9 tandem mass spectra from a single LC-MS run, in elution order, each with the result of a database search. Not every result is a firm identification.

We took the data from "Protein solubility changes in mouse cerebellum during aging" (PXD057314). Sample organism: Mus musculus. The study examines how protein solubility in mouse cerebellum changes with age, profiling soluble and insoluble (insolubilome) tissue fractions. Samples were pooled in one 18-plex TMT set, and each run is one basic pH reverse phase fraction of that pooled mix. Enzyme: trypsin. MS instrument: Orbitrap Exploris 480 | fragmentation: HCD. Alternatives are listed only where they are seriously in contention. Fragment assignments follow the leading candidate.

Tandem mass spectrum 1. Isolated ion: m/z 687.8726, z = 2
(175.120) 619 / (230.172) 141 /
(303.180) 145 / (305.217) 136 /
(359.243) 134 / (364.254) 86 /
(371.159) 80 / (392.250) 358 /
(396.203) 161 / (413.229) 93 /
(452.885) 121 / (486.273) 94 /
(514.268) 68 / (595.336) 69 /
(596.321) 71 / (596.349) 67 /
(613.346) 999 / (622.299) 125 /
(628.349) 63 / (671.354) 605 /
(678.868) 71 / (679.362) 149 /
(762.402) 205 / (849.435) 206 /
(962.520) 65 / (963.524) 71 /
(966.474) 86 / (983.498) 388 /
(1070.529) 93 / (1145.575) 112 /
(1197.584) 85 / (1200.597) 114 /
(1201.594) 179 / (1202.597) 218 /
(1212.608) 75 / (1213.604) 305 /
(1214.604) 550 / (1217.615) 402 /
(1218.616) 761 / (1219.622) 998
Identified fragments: 175.120 -> y1+ | 305.217 -> tag ion | 364.254 -> a1+ | 371.159 -> int. PSAD | 392.250 -> b1+ | 396.203 -> y3-NH3+ | 413.229 -> y3+ | 595.336 -> y5-H2O+ | 596.321 -> y5-NH3+ | 613.346 -> y5+ | 678.868 -> precursor-H2O++ | 679.362 -> precursor-NH3++ | 762.402 -> b5+ | 849.435 -> b6+ | 962.520 -> b7+ | 963.524 -> b7+ 13C | 966.474 -> y9-NH3+ | 983.498 -> y9+
Rank 1: [TMTpro]-SPSADSIHTR (confidence 0.99)
Mods: a TMTpro tag on the N-terminus
Calculated monoisotopic mass: 1373.7224 Da
Matched intensity: 42%
Measured neutral mass: 1373.731 Da
Order not shown by the fragments: P2-D5, H8-T9

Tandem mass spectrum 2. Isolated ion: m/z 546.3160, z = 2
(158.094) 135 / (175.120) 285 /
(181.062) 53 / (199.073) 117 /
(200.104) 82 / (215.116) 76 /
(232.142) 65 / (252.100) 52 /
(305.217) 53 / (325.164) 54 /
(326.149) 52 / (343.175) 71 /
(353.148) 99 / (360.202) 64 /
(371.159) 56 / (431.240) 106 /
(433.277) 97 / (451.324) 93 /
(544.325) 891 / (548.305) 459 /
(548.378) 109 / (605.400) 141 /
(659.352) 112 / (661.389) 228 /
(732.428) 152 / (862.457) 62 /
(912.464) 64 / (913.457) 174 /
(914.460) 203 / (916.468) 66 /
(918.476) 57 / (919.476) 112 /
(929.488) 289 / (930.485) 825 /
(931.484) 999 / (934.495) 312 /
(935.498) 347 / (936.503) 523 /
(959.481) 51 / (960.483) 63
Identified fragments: 158.094 -> y1-NH3+ | 175.120 -> y1+ | 215.116 -> y2-NH3+ | 232.142 -> y2+ | 305.217 -> tag ion | 343.175 -> y3-NH3+ | 360.202 -> y3+ | 431.240 -> y4+ | 433.277 -> b1+ | 544.325 -> y5+ | 548.305 -> b2+ | 659.352 -> y6+ | 661.389 -> b3+ | 732.428 -> b4+
Rank 1: [TMTpro]-QDLAQGR (confidence 0.99)
Mods: a TMTpro tag on the N-terminus
Calculated monoisotopic mass: 1090.6056 Da
Matched intensity: 36%
Measured neutral mass: 1090.617 Da
Order not shown by the fragments: none

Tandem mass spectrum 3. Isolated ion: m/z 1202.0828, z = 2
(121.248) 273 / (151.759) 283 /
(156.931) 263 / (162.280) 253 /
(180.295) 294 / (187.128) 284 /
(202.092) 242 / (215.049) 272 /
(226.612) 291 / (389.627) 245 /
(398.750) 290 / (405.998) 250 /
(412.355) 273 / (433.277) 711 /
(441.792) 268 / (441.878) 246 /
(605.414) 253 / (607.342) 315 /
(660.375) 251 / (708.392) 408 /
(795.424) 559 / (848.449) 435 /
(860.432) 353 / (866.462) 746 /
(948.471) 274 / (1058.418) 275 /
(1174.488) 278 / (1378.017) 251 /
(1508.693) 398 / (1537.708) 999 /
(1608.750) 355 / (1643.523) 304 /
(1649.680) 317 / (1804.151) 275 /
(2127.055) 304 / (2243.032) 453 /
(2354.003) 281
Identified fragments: 433.277 -> b1+ | 607.342 -> b3+ | 708.392 -> b4+ | 795.424 -> b5+ | 848.449 -> b6-H2O+ | 860.432 -> y8+ | 866.462 -> b6+ | 1537.708 -> y15+ | 1608.750 -> y16+
Rank 1: [TMTpro]-QSSTSAPSSSMTSPQSSQASR (confidence 0.90)
Mods: a TMTpro tag on the N-terminus
Calculated monoisotopic mass: 2402.1304 Da
Matched intensity: 38%
Measured neutral mass: 2402.151 Da
Order not shown by the fragments: P7-S13, P14-R21

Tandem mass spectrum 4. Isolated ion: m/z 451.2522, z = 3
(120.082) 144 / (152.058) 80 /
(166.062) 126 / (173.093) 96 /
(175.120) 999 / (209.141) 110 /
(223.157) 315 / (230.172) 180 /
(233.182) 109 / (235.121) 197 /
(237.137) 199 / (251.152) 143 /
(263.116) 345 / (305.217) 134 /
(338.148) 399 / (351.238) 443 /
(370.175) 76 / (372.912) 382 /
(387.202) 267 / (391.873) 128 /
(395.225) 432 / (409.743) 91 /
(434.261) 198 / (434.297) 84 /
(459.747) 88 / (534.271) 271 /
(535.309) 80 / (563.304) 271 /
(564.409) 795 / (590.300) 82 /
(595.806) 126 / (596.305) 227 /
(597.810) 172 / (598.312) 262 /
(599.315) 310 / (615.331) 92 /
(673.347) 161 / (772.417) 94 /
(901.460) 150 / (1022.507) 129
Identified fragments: 120.082 -> imm F | 175.120 -> y1+ | 305.217 -> tag ion | 370.175 -> y3-NH3+ | 387.202 -> y3+ | 395.225 -> y6++ | 409.743 -> b4++ | 434.261 -> b1+ | 459.747 -> y7++ | 534.271 -> y4+ | 535.309 -> a2+ | 563.304 -> b2+ | 673.347 -> y5-NH3+ | 772.417 -> y6-NH3+ | 901.460 -> y7-NH3+
Rank 1: [TMTpro]-EEVRFPDR (confidence 0.99)
Mods: a TMTpro tag on the N-terminus
Calculated monoisotopic mass: 1350.7217 Da
Matched intensity: 38%
Measured neutral mass: 1350.735 Da
Order not shown by the fragments: V3-R4, P6-D7

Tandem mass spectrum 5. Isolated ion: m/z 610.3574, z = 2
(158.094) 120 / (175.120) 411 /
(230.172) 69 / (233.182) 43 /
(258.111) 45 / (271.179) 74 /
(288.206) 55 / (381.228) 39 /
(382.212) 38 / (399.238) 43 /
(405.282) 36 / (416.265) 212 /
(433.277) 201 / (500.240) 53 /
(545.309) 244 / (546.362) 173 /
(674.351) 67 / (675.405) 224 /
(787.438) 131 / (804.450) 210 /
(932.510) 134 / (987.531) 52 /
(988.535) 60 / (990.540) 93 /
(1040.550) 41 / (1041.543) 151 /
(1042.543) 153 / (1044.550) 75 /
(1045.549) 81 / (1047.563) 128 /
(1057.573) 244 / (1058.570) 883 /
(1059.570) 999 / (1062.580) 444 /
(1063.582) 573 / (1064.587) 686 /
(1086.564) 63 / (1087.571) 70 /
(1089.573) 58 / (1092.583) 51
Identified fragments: 158.094 -> y1-NH3+ | 175.120 -> y1+ | 271.179 -> y2-NH3+ | 288.206 -> y2+ | 399.238 -> y3-NH3+ | 405.282 -> a1+ | 416.265 -> y3+ | 433.277 -> b1+ | 500.240 -> int. LEEQ | 545.309 -> y4+ | 546.362 -> b2+ | 674.351 -> y5+ | 675.405 -> b3+ | 787.438 -> y6+ | 804.450 -> b4+ | 932.510 -> b5+
Rank 1: [TMTpro]-QLEEQLR (confidence 0.99)
Mods: a TMTpro tag on the N-terminus
Calculated monoisotopic mass: 1218.6893 Da
Matched intensity: 32%
Measured neutral mass: 1218.700 Da
Order not shown by the fragments: none

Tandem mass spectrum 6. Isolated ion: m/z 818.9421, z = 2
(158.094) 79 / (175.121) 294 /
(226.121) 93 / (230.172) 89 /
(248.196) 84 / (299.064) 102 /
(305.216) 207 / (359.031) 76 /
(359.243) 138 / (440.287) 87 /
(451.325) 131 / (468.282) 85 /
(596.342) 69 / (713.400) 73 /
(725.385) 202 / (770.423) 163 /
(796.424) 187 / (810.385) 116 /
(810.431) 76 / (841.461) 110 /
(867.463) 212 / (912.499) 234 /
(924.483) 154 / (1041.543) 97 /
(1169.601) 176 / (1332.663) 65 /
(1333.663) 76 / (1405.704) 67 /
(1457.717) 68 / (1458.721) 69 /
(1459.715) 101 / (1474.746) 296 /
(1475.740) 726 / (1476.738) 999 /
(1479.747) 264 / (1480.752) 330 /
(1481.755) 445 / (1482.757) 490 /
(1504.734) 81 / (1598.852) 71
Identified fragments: 158.094 -> y1-NH3+ | 175.121 -> y1+ | 226.121 -> int. AGP | 305.216 -> tag ion | 359.243 -> y3+ | 440.287 -> a1+ | 468.282 -> b1+ | 596.342 -> b2+ | 713.400 -> y6+ | 725.385 -> b3+ | 770.423 -> y7+ | 796.424 -> b4+ | 810.431 -> precursor-NH3++ | 841.461 -> y8+ | 867.463 -> b5+ | 912.499 -> y9+ | 924.483 -> b6+ | 1041.543 -> y10+ | 1169.601 -> y11+ | 1332.663 -> b10-NH3+ | 1333.663 -> b10-NH3+ 13C
Rank 1: [TMTpro]-YQEAAGPQEALR (confidence 0.99)
Mods: a TMTpro tag on the N-terminus
Calculated monoisotopic mass: 1635.8541 Da
Matched intensity: 38%
Measured neutral mass: 1635.870 Da
Order not shown by the fragments: P7-E9, A10-L11

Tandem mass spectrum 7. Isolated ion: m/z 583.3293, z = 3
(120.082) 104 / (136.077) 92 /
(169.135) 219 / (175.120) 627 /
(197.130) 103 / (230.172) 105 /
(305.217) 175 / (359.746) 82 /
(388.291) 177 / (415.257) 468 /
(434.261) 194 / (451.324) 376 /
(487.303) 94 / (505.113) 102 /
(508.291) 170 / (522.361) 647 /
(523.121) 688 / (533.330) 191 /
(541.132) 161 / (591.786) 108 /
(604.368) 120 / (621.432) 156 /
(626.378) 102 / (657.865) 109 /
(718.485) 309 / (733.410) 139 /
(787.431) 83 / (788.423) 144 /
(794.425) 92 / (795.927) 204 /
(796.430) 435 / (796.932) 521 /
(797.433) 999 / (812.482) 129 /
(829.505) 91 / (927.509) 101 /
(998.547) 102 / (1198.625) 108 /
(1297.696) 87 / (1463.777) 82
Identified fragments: 175.120 -> y1+ | 305.217 -> tag ion | 415.257 -> y7++ | 434.261 -> b1+ | 487.303 -> y4+ | 508.291 -> y9++ | 533.330 -> b2+ | 604.368 -> b3+ | 626.378 -> y5-NH3+ | 657.865 -> y12++ | 733.410 -> b4+ | 787.431 -> b12++ | 812.482 -> y7-NH3+ | 829.505 -> y7+ | 927.509 -> y8-NH3+ | 998.547 -> y9-NH3+ | 1198.625 -> y11-NH3+ | 1297.696 -> y12-NH3+
Rank 1: [TMTpro]-EVAEADSVRQALR (confidence 0.99)
Mods: a TMTpro tag on the N-terminus
Calculated monoisotopic mass: 1746.9549 Da
Matched intensity: 34%
Measured neutral mass: 1746.966 Da
Order not shown by the fragments: A5-D6, S7-R9, Q10-L12

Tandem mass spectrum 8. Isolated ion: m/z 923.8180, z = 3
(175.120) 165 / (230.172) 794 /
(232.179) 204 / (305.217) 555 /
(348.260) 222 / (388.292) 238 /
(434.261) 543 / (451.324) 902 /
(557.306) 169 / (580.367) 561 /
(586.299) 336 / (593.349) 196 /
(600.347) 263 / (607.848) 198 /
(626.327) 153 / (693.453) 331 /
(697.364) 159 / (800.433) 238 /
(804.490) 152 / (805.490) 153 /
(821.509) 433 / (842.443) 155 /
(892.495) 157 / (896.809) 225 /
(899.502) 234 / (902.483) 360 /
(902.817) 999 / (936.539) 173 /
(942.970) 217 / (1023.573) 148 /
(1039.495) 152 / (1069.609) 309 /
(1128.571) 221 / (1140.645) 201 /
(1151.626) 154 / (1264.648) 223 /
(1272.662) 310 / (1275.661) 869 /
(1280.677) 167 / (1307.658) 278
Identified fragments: 305.217 -> tag ion | 434.261 -> b1+ | 451.324 -> y1+ | 580.367 -> y2+ | 693.453 -> y3+ | 804.490 -> y4-NH3+ | 805.490 -> y4-NH3+ 13C | 821.509 -> y4+ | 902.483 -> precursor-CH4SO+++ | 902.817 -> precursor-CH4SO+++ 13C | 936.539 -> y5+ | 1023.573 -> y6+ | 1151.626 -> y7+ | 1280.677 -> y8+
Rank 1: [TMTpro]-ESEM[Oxidation]K[TMTpro]MEEQSDQLEK[TMTpro] (confidence 0.55); or [TMTpro]-ESEMK[TMTpro]M[Oxidation]EEQSDQLEK[TMTpro] (confidence 0.40)
The doubt is over which residue is modified.
Measured neutral mass: 2768.432 Da

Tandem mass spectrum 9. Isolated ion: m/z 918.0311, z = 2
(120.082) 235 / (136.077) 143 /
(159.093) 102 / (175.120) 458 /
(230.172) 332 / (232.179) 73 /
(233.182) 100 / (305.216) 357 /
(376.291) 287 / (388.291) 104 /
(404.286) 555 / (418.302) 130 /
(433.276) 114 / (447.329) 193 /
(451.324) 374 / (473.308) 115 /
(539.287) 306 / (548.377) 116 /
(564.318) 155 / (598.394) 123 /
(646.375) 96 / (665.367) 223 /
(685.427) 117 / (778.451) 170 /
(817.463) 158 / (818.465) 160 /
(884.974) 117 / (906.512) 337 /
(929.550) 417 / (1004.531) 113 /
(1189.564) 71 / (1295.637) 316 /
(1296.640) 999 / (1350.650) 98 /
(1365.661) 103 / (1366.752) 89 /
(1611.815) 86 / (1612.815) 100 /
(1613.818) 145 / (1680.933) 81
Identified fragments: 120.082 -> imm F | 305.216 -> tag ion | 433.276 -> b2+ | 451.324 -> y1+ | 564.318 -> b3+ | 598.394 -> y2+ | 665.367 -> b4+ | 685.427 -> y3+ | 778.451 -> b5+ | 906.512 -> b6+ | 929.550 -> y5+
Rank 1: [TMTpro]-GAMTLQPFSFK[TMTpro] (confidence 0.99)
Mods: a TMTpro tag on the N-terminus and a TMTpro tag on K11
Calculated monoisotopic mass: 1834.0308 Da
Matched intensity: 31%
Measured neutral mass: 1834.048 Da
Order not shown by the fragments: G1-A2, P7-F8